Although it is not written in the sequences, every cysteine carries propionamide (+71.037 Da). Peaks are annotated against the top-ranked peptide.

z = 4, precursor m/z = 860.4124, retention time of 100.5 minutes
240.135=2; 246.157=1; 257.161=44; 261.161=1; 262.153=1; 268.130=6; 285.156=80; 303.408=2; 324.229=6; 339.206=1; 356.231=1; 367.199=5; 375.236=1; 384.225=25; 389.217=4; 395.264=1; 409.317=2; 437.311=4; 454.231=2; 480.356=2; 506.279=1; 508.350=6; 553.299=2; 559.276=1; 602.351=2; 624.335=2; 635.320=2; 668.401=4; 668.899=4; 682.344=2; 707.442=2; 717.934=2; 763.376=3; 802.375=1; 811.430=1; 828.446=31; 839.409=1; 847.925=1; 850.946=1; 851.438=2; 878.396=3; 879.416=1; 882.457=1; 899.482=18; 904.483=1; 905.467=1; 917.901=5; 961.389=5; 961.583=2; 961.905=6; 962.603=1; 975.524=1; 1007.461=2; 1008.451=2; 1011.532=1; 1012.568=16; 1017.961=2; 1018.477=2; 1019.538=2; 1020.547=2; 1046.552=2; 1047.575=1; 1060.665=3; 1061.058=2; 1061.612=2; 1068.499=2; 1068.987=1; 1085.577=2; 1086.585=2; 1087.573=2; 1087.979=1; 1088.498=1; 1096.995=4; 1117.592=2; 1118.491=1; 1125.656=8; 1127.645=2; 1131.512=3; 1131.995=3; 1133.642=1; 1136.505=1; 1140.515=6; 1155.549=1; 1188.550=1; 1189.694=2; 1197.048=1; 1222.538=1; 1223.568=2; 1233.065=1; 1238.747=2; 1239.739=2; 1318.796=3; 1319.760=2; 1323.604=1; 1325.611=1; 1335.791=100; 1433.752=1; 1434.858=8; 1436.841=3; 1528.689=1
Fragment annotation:
261.161	b2
262.153	y2
375.236	y3
389.217	b3
506.279	y4
635.320	y5
763.376	y6
878.396	y7
904.483	b8
917.901	y16^2
975.524	b9
1007.461	y8
1017.961	y18^2
1046.552	b10
1068.499	y19^2
1087.979	y20-H2O^2
1088.498	y20-NH3^2
1096.995	y20^2
1118.491	y9-NH3
1131.512	y21-H2O^2
1131.995	y21-NH3^2
1140.515	y21^2
1188.550	y22-NH3^2
1197.048	y22^2
1222.538	y10
1223.568	y23-H2O^2
1323.604	y11
1325.611	y25^2
Best candidate: LFQVSTLDAALSGTLSGVEGFTSQEDQEMLSR, carrying a sodium ion in place of a proton (+21.982 Da) at an undetermined site
Match confidence: low, 40%
Competing matches: something unlisted - low, 60%
Neutral mass: 3437.620 Da

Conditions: The sample material stems from Homo sapiens. Sample details: material: anti-Flag immunoprecipitate from whole-cell lysate; extract: Flag affinity pull-down, SDS-PAGE gel bands. Proteolysis was carried out with trypsin. These are HCD spectra acquired on Q Exactive HF.